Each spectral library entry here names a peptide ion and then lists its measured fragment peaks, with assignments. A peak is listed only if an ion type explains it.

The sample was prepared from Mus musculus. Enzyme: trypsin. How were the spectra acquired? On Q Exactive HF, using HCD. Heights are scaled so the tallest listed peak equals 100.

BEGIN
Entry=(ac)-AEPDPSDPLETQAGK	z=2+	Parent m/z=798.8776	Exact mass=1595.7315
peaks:
	101.072 ... 4 (Imm-Q)
	102.055 ... 29 (Imm-E)
	114.055 ... 17 (b(1))
	129.103 ... 13 (y(1)-H2O)
	130.087 ... 7 (y(1)-NH3)
	147.113 ... 12 (y(1))
	157.097 ... 6 (internal PS-CO)
	167.082 ... 2 (internal PS-H2O)
	185.092 ... 31 (internal PS)
	186.124 ... 2 (y(2)-H2O)
	204.134 ... 13 (y(2))
	213.087 ... 58 (internal PD)
	243.097 ... 10 (b(2))
	258.146 ... 2 (y(3)-NH3)
	275.172 ... 13 (y(3))
	282.109 ... 9 (internal DPS-H2O)
	300.119 ... 38 (internal DPS)
	340.189 ... 5 (internal PLE)
	386.204 ... 4 (y(4)-NH3)
	403.230 ... 5 (y(4))
	415.148 ... 6 (internal DPSD)
	422.234 ... 4 (y(8)^2)
	504.280 ... 20 (y(5))
	512.199 ... 29 (internal PDPSD)
	562.787 ... 5 (y(11)-H2O^2)
	569.295 ... 2 (internal PLETQ)
	571.788 ... 97 (y(11)^2)
	620.302 ... 2 (y(12)-H2O^2)
	629.304 ... 10 (y(12)^2)
	633.325 ... 13 (y(6))
	639.298 ... 5 (internal PSDPLE)
	640.329 ... 6 (internal PLETQA)
	677.829 ... 27 (y(13)^2)
	746.410 ... 4 (y(7))
	825.446 ... 5 (y(8)-H2O)
	843.458 ... 100 (y(8))
	958.490 ... 21 (y(9))
	1027.499 ... 4 (y(10)-H2O)
	1045.520 ... 21 (y(10))
	1124.542 ... 2 (y(11)-H2O)
	1142.568 ... 69 (y(11))
	1257.608 ... 10 (y(12))
	1354.650 ... 12 (y(13))
END
Probability correct: 99%

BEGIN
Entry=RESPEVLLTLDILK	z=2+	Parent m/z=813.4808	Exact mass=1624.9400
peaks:
	102.055 ... 11 (Imm-E)
	129.102 ... 43 (y(1)-H2O)
	130.086 ... 30 (y(1)-NH3)
	147.113 ... 56 (y(1))
	260.197 ... 42 (y(2))
	330.165 ... 16 (internal TLD)
	373.280 ... 19 (y(3))
	406.220 ... 13 (b(7)^2)
	443.252 ... 12 (internal LTLD)
	462.761 ... 14 (b(8)^2)
	488.312 ... 10 (y(4))
	504.282 ... 20 (b(9)-H2O^2)
	513.286 ... 28 (b(9)^2)
	560.820 ... 15 (b(10)-H2O^2)
	599.283 ... 7 (b(5))
	618.344 ... 6 (b(11)-H2O^2)
	627.347 ... 12 (b(11)^2)
	698.347 ... 21 (b(6))
	702.444 ... 7 (y(6))
	804.965 ... 16 (precursor-NH3^2)
	811.431 ... 32 (b(7))
	924.516 ... 35 (b(8))
	1007.551 ... 16 (b(9)-H2O)
	1025.568 ... 10 (b(9))
	1138.653 ... 7 (b(10))
	1253.676 ... 100 (b(11))
	1366.763 ... 34 (b(12))
	1479.852 ... 24 (b(13))
END
Probability correct: 99%

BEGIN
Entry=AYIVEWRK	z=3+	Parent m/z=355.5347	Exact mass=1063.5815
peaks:
	102.055 ... 5 (Imm-E)
	112.087 ... 1 (Imm-R-NH3)
	129.102 ... 15 (y(1)-H2O)
	130.087 ... 11 (y(1)-NH3)
	136.076 ... 100 (Imm-Y)
	147.113 ... 16 (y(1))
	159.092 ... 4 (Imm-W)
	185.165 ... 29 (internal IV-CO)
	201.123 ... 6 (internal VE-CO)
	207.113 ... 42 (a(2))
	213.160 ... 8 (internal IV)
	229.118 ... 1 (internal VE)
	235.108 ... 8 (b(2))
	249.160 ... 26 (internal YI-CO)
	277.155 ... 7 (internal YI)
	300.666 ... 4 (y(4)-H2O^2)
	309.672 ... 2 (y(4)^2)
	359.206 ... 12 (y(5)^2)
	415.747 ... 10 (y(6)^2)
	489.294 ... 22 (y(3))
	600.327 ... 3 (y(4)-H2O)
	618.337 ... 48 (y(4))
	700.376 ... 3 (y(5)-NH3)
	717.405 ... 43 (y(5))
	830.485 ... 3 (y(6))
END
Probability correct: 99%

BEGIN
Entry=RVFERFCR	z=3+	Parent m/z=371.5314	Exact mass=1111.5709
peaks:
	102.055 ... 22 (Imm-E)
	112.087 ... 32 (Imm-R-NH3)
	120.081 ... 61 (b(2)-NH3^2)
	157.108 ... 6 (y(1)-H2O)
	158.092 ... 5 (y(1)-NH3)
	175.119 ... 26 (y(1))
	213.103 ... 5 (y(3)^2)
	228.181 ... 7 (a(2))
	256.178 ... 23 (b(2))
	278.128 ... 21 (y(2))
	282.638 ... 6 (y(4)-NH3^2)
	291.152 ... 48 (y(4)^2)
	344.697 ... 22 (b(5)^2)
	365.856 ... 100 (precursor-NH3^3)
	375.251 ... 5 (a(3))
	386.219 ... 4 (b(3)-NH3)
	403.246 ... 26 (b(3))
	418.228 ... 4 (b(6)^2)
	425.197 ... 46 (y(3))
	429.205 ... 31 (y(6)^2)
	469.733 ... 5 (b(7)^2)
	470.233 ... 18 (y(7)-NH3^2)
	478.743 ... 95 (y(7)^2)
	504.291 ... 7 (a(4))
	532.290 ... 20 (b(4))
	564.269 ... 7 (y(4)-NH3)
	693.311 ... 6 (y(5)-NH3)
END
Probability correct: 99%

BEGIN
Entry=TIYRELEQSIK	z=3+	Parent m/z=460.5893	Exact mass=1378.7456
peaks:
	101.071 ... 21 (Imm-Q)
	102.056 ... 9 (Imm-E)
	129.102 ... 65 (y(1)-H2O)
	130.086 ... 39 (y(1)-NH3)
	136.076 ... 22 (Imm-Y)
	147.113 ... 66 (y(1))
	187.144 ... 100 (a(2))
	215.139 ... 15 (b(2))
	260.197 ... 31 (y(2))
	347.228 ... 7 (y(3))
	574.306 ... 3 (y(9)-H2O^2)
	574.807 ... 8 (y(9)-NH3^2)
	583.315 ... 90 (y(9)^2)
	604.333 ... 3 (y(5))
	639.857 ... 14 (y(10)^2)
END
Probability correct: 99%